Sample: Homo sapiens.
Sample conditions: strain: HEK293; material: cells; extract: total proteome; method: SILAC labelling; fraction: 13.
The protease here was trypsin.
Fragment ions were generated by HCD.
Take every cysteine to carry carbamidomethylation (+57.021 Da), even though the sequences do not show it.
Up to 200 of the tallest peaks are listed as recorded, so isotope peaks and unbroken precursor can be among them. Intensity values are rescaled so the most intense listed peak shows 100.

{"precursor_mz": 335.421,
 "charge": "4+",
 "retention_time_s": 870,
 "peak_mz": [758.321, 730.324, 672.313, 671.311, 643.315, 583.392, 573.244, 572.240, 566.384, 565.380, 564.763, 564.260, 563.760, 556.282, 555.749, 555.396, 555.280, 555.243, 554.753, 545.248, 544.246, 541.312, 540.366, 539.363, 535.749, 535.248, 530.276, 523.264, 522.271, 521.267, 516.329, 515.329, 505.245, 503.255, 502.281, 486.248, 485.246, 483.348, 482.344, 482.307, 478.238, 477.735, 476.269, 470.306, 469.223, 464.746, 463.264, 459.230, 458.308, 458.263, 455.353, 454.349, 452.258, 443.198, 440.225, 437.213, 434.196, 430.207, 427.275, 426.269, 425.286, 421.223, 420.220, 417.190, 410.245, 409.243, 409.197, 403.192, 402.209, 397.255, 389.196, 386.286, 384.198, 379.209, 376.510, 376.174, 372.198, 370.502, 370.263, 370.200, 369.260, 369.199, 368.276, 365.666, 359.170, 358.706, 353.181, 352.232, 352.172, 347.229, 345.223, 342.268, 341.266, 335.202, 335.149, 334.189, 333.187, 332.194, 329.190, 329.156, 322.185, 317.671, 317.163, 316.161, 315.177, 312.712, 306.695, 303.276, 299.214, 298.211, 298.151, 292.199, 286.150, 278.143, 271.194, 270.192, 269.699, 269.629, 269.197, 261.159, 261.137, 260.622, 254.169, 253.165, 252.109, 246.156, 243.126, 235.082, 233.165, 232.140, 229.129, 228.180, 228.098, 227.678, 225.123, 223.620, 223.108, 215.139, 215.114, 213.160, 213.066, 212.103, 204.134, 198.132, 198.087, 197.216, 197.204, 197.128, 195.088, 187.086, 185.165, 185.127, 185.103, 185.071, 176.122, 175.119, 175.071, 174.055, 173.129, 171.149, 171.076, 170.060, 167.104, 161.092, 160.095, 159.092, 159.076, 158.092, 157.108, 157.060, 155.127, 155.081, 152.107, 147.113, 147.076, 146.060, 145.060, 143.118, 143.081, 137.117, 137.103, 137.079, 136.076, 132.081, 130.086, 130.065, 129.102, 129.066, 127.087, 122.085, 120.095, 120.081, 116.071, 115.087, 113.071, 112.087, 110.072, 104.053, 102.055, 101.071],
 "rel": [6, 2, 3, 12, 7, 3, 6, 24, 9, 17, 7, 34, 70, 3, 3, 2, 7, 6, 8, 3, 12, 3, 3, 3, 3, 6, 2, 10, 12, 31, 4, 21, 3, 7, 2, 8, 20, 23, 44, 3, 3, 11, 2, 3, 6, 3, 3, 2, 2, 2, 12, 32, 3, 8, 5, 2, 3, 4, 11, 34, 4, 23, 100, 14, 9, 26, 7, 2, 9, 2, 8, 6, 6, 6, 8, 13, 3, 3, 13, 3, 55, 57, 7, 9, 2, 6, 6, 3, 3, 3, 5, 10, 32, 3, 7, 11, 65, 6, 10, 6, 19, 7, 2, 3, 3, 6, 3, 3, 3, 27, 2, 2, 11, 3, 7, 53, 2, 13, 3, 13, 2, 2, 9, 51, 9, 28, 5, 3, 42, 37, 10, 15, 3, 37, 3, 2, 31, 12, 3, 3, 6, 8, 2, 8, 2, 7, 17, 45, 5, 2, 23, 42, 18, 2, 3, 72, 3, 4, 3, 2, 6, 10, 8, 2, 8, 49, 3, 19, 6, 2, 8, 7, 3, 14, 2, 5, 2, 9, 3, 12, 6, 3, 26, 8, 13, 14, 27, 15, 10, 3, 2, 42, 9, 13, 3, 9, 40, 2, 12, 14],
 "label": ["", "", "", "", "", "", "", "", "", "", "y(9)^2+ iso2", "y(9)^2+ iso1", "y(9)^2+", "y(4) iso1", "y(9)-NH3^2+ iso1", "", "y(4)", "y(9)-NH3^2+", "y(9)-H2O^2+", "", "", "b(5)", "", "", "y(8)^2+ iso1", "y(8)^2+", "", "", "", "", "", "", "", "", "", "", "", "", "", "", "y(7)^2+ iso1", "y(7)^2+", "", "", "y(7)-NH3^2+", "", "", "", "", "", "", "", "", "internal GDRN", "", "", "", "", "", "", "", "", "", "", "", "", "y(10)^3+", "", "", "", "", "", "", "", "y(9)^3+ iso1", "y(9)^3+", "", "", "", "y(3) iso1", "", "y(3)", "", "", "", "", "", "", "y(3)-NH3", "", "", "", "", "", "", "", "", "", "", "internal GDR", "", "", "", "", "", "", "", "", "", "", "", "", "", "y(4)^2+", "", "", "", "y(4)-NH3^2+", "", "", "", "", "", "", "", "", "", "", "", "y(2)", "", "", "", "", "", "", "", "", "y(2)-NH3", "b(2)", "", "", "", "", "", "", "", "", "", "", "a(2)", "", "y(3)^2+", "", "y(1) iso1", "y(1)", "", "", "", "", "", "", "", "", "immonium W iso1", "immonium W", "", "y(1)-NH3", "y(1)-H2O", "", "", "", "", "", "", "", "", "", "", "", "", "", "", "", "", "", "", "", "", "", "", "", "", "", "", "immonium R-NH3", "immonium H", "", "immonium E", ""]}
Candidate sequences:
1) LVGDRNEWHGR 0.99
Modified residues: none
Molecular formula: C57H87N21O17
Matched intensity: 25%
Bond coverage: 9 of 10
From protein: Golgin subfamily A member 2 (GOLGA2, Q08379)
Residues: 892-902
Species: Homo sapiens
Order taken from the database: N6-E7